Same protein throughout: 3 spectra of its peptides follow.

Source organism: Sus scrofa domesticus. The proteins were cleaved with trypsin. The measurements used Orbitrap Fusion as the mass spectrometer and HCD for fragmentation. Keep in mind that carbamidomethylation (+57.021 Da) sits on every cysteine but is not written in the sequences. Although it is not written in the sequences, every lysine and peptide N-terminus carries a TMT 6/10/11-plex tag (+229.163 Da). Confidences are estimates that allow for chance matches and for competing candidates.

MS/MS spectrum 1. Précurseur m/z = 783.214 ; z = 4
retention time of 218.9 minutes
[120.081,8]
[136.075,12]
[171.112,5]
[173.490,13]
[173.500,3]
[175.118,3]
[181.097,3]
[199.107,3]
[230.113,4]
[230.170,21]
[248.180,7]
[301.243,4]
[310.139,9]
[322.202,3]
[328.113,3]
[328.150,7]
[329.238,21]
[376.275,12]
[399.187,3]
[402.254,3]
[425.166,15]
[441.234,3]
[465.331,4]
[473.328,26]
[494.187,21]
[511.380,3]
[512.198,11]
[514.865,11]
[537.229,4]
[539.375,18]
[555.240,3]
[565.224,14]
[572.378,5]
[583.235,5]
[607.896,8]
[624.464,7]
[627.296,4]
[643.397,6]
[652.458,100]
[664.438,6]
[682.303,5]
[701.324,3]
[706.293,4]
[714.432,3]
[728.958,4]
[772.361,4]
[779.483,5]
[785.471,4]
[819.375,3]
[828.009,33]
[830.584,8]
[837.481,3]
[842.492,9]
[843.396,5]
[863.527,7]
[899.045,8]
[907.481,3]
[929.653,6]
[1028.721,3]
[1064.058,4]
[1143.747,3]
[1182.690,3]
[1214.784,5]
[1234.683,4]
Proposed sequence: VPLLPPDDSAVAAPTEIADVVKPK
Chance of being right: 0.99
Not ruled out: -
Assigned peaks: 171.112 -> internal AV | 181.097 -> internal PT-H2O | 199.107 -> internal PT | 230.170 -> intact tag | 301.243 -> a1 | 310.139 -> internal PPD | 328.113 -> internal PDD | 328.150 -> internal PTE | 329.238 -> b1 | 376.275 -> y1 | 399.187 -> internal APTE | 425.166 -> internal PPDD | 441.234 -> internal PTEI | 465.331 -> y4 2+ | 473.328 -> y2 | 511.380 -> a3 | 512.198 -> internal PPDDS | 514.865 -> y5 2+ | 539.375 -> b3 | 572.378 -> y6 2+ | 583.235 -> internal PPDDSA | 607.896 -> y7 2+ | 624.464 -> a4 | 627.296 -> internal PTEIAD | 652.458 -> b4 | 664.438 -> y8 2+ | 728.958 -> y9 2+ | 779.483 -> y10 2+ | 828.009 -> y11 2+ | 830.584 -> y3 | 863.527 -> y12 2+ | 899.045 -> y13 2+ | 929.653 -> y4 | 1028.721 -> y5 | 1143.747 -> y6 | 1214.784 -> y7 | 1234.683 -> b10
Probable co-eluting peptide: TAIQAAGYPDKVVIGMDVAASEFYR/4 at m/z 783.42, with 175.118 -> y1 | 402.254 -> b2 | 643.397 -> b4 | 701.324 -> y5 | 714.432 -> b5 | 772.361 -> y6 | 785.471 -> b6 | 842.492 -> b7 | 843.396 -> y7

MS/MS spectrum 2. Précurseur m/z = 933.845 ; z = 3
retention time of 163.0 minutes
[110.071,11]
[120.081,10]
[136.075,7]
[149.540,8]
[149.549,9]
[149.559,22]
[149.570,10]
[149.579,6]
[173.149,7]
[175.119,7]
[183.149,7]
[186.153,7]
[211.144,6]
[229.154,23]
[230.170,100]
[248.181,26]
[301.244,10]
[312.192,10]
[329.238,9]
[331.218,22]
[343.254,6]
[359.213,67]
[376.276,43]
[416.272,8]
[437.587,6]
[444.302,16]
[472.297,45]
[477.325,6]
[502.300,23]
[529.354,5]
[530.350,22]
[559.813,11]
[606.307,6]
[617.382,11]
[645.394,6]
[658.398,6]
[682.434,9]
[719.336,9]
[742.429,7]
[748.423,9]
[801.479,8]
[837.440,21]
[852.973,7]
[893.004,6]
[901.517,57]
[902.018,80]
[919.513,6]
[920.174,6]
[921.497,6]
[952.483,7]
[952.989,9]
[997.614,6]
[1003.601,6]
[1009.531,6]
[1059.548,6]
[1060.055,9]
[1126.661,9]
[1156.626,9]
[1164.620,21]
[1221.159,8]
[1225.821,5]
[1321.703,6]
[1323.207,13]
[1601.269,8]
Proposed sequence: ELPITLTEPVTEEDRVMSPGK
Chance of being right: 0.99
Not ruled out: -
Assigned peaks: 230.170 -> intact tag | 312.192 -> internal PIT | 331.218 -> a1 | 359.213 -> b1 | 376.276 -> y1 | 416.272 -> y2-NH3 | 444.302 -> a2 | 472.297 -> b2 | 502.300 -> y7 2+ | 530.350 -> y3 | 559.813 -> y8 2+ | 617.382 -> y4 | 682.434 -> b4 | 748.423 -> y5 | 837.440 -> y13 2+ | 952.483 -> y15 2+ | 952.989 -> y15 2+ isotope | 997.614 -> b7 | 1003.601 -> y7 | 1059.548 -> y17 2+ | 1060.055 -> y17 2+ isotope | 1126.661 -> b8 | 1164.620 -> y19 2+ | 1221.159 -> y20 2+

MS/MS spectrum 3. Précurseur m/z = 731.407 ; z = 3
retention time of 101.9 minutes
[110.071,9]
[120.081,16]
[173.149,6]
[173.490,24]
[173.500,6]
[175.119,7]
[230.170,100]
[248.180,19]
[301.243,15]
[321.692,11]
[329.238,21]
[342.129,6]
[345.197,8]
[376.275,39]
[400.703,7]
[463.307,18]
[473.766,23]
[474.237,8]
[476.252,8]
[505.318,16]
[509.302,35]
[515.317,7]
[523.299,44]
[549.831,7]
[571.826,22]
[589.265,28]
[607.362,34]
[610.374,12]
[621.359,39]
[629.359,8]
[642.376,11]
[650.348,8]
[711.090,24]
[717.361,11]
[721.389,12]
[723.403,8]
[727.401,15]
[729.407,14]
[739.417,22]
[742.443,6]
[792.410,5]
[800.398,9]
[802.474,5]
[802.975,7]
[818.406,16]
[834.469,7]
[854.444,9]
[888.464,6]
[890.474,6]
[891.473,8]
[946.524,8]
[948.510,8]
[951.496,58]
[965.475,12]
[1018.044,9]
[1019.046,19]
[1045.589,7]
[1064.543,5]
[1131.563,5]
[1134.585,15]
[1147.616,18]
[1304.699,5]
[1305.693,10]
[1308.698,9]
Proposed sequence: DEDKVPVPDEFSK
Chance of being right: 0.99
Not ruled out: -
Assigned peaks: 120.081 -> Imm-F | 230.170 -> intact tag | 342.129 -> internal PDE | 345.197 -> b1 | 376.275 -> y1 | 463.307 -> y2 | 473.766 -> b4 2+ | 474.237 -> b2 | 476.252 -> y6 2+ | 523.299 -> b5 2+ | 571.826 -> b6 2+ | 589.265 -> b3 | 610.374 -> y3 | 621.359 -> b7 2+ | 727.401 -> b9 2+ | 739.417 -> y4 | 802.474 -> y10 2+ | 802.975 -> y10 2+ isotope | 854.444 -> y5 | 946.524 -> b4 | 951.496 -> y6 | 1045.589 -> b5 | 1147.616 -> y8
Probable co-eluting peptide: EGETATFVCELSHEK/3 at m/z 732.37, with 505.318 -> y2 | 642.376 -> y3 | 717.361 -> b5 | 729.407 -> y4 | 818.406 -> b6 | 965.475 -> b7 | 1064.543 -> b8 | 1131.563 -> y7

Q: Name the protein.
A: Reticulon (RTN4, A0A8D1UIZ3).

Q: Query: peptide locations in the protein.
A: ELPITLTEPVTEEDRVMSPGK (350-370), DEDKVPVPDEFSK (935-947), VPLLPPDDSAVAAPTEIADVVKPK (955-978).

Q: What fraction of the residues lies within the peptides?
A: 5% coverage, from 58 of 1199 residues.